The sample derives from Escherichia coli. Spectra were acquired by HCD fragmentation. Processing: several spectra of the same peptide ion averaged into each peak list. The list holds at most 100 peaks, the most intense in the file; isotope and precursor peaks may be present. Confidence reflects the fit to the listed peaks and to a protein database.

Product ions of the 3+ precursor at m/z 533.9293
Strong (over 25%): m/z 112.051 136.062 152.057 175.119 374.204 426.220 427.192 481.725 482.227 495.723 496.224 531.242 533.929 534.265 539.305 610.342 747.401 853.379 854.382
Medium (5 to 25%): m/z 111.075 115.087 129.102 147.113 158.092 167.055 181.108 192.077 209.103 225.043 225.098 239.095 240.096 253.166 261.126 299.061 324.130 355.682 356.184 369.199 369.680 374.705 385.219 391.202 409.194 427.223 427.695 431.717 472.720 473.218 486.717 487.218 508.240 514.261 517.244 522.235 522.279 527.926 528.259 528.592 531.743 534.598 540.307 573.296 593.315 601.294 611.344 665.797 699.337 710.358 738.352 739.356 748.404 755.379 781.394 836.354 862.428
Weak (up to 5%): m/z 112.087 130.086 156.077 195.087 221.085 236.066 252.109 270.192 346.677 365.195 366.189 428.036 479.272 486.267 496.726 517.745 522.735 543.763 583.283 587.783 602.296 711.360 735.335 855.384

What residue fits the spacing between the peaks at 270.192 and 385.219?
Difference 115.027, in line with aspartate (D) (residue mass 115.027).

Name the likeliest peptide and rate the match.
1. IRDESHDHAIGGHR: 0.99

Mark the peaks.
175.12 y(1); 369.20 y(3); 426.22 y(4); 539.31 y(5); 610.34 y(6); 747.40 y(7); 374.20 y(7)++; 862.43 y(8); 431.72 y(8)++; 543.76 y(10)++; 665.80 y(12)++; 270.19 b(2); 385.22 b(3); 514.26 b(4); 601.29 b(5); 738.35 b(6); 369.68 b(6)++; 853.38 b(7); 427.19 b(7)++; 495.72 b(8)++; 531.24 b(9)++; 587.78 b(10)++; 158.09 y(1)-NH3; 409.19 y(4)-NH3; 522.28 y(5)-NH3; 593.32 y(6)-NH3; 735.34 y(13)-NH3++; 253.17 b(2)-NH3; 583.28 b(5)-H2O; 836.35 b(7)-NH3; 486.72 b(8)-H2O++; 522.24 b(9)-H2O++; 486.27 a(4); 573.30 a(5); 710.36 a(6); 527.93 p-H2O+++; 533.93 p+++; 181.11 internal HA-CO; 195.09 internal GH; 209.10 internal HA; 225.10 internal SH; 252.11 internal GGH; 324.13 internal DHA; 365.20 internal IGGH; 112.09 imm(R-NH3); 374.71 y(7)++ iso1; 427.22 y(4) iso1; 427.70 b(7)++ iso1; 487.22 b(8)-H2O++ iso1; 496.22 b(8)++ iso1; 496.73 b(8)++ iso2; 522.74 b(9)-H2O++ iso1; 528.26 p-H2O+++ iso1; 528.59 p-H2O+++ iso2; 531.74 b(9)++ iso1; 534.27 p+++ iso1; 534.60 p+++ iso2; 540.31 y(5) iso1; 602.30 b(5) iso1; 611.34 y(6) iso1; 711.36 a(6) iso1; 739.36 b(6) iso1; 748.40 y(7) iso1; 854.38 b(7) iso1; 855.38 b(7) iso2

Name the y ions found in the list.
y1, y3, y4, y5, y6, y7, y8, y10 and y12.

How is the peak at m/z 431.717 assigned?
Assignment for m/z 431.717: y(8)++, i.e. the last 8 residues (DHAIGGHR), charge 2+.

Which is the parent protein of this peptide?
UvrABC system protein C (uvrC, P0A8G0), residues 533 to 546.

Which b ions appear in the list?
b2, b3, b4, b5, b6, b7, b8, b9 and b10.